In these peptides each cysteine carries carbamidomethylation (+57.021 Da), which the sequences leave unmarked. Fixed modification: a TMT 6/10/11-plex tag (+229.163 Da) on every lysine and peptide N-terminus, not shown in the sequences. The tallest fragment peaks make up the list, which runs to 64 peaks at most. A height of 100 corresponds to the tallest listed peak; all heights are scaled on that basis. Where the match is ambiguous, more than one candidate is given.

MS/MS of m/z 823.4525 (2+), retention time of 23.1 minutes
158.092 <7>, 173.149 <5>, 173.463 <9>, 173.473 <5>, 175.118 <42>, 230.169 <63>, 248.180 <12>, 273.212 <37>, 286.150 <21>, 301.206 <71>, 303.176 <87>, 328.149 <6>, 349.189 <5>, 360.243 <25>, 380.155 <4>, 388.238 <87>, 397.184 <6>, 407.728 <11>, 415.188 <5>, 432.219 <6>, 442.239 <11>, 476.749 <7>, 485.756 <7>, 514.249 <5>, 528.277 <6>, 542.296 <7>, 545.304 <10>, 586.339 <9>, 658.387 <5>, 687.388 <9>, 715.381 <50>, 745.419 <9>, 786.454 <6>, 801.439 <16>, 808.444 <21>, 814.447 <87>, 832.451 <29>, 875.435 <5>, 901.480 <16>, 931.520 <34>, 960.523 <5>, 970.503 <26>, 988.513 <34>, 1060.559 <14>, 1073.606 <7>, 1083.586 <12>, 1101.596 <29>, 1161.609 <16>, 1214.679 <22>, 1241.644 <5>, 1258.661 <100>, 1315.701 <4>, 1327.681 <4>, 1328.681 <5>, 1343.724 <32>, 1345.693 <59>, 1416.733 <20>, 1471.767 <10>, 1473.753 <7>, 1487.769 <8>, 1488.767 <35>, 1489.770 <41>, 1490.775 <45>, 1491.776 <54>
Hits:
  ASPTEVSSILEQR (confidence 99%)
Elemental formula: C67[13C]4H121N18[15N]O25; Theoretical neutral mass: 1644.8886 Da; Share of listed intensity explained: 76%; Backbone bonds with an ion: 12 of 12; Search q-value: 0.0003; Organism: Chaetomium thermophilum
Matched peaks:
| m/z | ion |
|---|---|
| 158.09 | y1-NH3 |
| 175.12 | y1 |
| 230.17 | intact tag |
| 273.21 | a1 |
| 286.15 | y2-NH3 |
| 301.21 | b1 |
| 303.18 | y2 |
| 328.15 | int(PTE) |
| 360.24 | a2 |
| 388.24 | b2 |
| 407.73 | y7-H2O++ |
| 415.19 | y3-NH3 |
| 432.22 | y3 |
| 514.25 | int(PTEVS) |
| 528.28 | y4-NH3 |
| 545.30 | y4 |
| 586.34 | b4 |
| 658.39 | y5 |
| 687.39 | a5 |
| 715.38 | b5 |
| 745.42 | y6 |
| 786.45 | a6 |
| 814.45 | b6 |
| 832.45 | y7 |
| 901.48 | b7 |
| 931.52 | y8 |
| 960.52 | a8 |
| 970.50 | b8-H2O |
| 988.51 | b8 |
| 1060.56 | y9 |
| 1073.61 | a9 |
| 1083.59 | b9-H2O |
| 1101.60 | b9 |
| 1161.61 | y10 |
| 1214.68 | b10 |
| 1241.64 | y11-NH3 |
| 1258.66 | y11 |
| 1327.68 | y12-H2O |
| 1328.68 | y12-H2O M+1 |
| 1343.72 | b11 |
| 1345.69 | y12 |

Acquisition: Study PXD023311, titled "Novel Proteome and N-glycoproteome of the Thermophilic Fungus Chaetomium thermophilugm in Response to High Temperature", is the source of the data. The sample derives from Thermochaetoides thermophila. Sample conditions: strain: CGMCC 3.17990; material: mycelium; medium: CCM medium; time: 3 days growth; temperature: 30, 50 and 55 °C mixed in one TMT set; fraction: 17. enzyme=trypsin. Note that the data were acquired on Q Exactive Plus with HCD fragmentation.